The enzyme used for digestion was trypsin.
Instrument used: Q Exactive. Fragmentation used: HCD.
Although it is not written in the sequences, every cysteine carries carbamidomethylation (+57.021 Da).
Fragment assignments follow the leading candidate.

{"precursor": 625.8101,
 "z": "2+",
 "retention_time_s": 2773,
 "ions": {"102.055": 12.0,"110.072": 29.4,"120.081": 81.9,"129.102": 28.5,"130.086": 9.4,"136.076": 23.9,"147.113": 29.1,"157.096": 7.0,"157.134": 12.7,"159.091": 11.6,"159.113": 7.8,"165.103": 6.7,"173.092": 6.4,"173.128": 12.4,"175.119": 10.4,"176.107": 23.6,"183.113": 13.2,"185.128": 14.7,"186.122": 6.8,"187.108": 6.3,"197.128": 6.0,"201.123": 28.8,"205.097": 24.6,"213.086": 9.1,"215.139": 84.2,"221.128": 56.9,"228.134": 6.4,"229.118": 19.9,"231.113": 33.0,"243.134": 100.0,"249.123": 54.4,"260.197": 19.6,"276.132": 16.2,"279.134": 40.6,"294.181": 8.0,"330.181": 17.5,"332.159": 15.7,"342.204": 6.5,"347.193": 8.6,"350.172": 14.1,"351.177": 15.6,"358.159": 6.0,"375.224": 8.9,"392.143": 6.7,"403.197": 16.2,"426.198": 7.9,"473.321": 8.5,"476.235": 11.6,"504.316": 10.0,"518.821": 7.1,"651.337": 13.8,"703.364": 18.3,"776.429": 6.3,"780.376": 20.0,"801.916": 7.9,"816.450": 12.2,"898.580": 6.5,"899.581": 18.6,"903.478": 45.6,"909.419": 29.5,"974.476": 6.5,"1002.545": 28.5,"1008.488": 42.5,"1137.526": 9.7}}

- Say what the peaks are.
  y1 at 147.113, y2 at 260.197, y3 at 375.224, y5 at 651.337, y6 at 780.376, y7 at 909.419, y8 at 1008.488, y9 at 1137.526, b2 at 243.134, b3 at 342.204, y1-H2O at 129.102, y1-NH3 at 130.086, a2 at 215.139, int(EVE) at 358.159, int(FED) at 392.143, immonium E at 102.055, immonium F at 120.081

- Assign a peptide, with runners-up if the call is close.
  LEVEEFEDIK
Confidence: 99%
Competing matches: nothing close
Likely co-fragmented peptide: FTVSINIEAEK [z=2] - b2 at 249.123, y3 at 347.193, y4 at 476.235, y6 at 703.364, y7 at 816.450, y8 at 903.478, y9 at 1002.545